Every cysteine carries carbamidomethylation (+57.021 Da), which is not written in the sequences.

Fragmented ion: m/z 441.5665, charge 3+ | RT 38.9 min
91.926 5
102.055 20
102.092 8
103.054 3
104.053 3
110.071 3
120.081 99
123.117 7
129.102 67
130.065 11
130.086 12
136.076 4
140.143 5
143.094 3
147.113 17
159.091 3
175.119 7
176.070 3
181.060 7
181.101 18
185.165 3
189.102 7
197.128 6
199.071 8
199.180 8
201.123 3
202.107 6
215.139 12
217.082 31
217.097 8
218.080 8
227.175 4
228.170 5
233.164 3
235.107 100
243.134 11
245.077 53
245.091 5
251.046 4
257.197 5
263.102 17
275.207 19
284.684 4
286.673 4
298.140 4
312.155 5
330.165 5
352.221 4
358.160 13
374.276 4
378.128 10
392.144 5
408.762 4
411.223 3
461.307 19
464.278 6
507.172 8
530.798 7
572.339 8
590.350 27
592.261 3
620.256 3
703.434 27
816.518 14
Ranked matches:
  N[Deamidated]FDELLESVKK (confident)
Theoretical neutral mass: 1321.6765 Da
Source protein: Phosphate butyryltransferase (ptb2, B5YA15)
Protein positions: 3-13
Taxon: Coprothermobacter proteolyticus
Assigned peaks: a2 235.107 | immonium F 120.081 | y1-H2O 129.102 | int DE 245.077 | int ES 217.082 | y6 703.434 | y5 590.350 | immonium E 102.055 | y2 275.207 | y4 461.307 | b2 263.102 | y1 147.113 | y7 816.518 | int DEL 358.160 | y1-NH3 130.086 | int EL-CO 215.139 | int EL 243.134 | b3 378.128 | int LL-CO 199.180 | int ES-H2O 199.071 | y5-H2O 572.339 | b4 507.172 | y9 2+ 530.798 | y8-H2O 2+ 464.278 | b2-H2O 245.091 | y2-H2O 257.197 | int FDE 392.144 | int VK 228.170 | int LES 330.165 | int LES-H2O 312.155 | int LL 227.175 | y5-H2O 2+ 286.673 | y7 2+ 408.762 | y6 2+ 352.221 | y3 374.276 | b5 620.256 | a5 592.261

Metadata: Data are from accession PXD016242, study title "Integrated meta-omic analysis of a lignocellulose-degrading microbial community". Sample conditions: organism: SEM1b microbial consortium (Ruminiclostridium thermocellum, Coprothermobacter proteolyticus, Methanothermobacter thermautotrophicus and others); material: cells from culture; medium: spruce cellulose medium; time: 13 h. Protein digestion was performed with trypsin. Instrument: Q Exactive, HCD.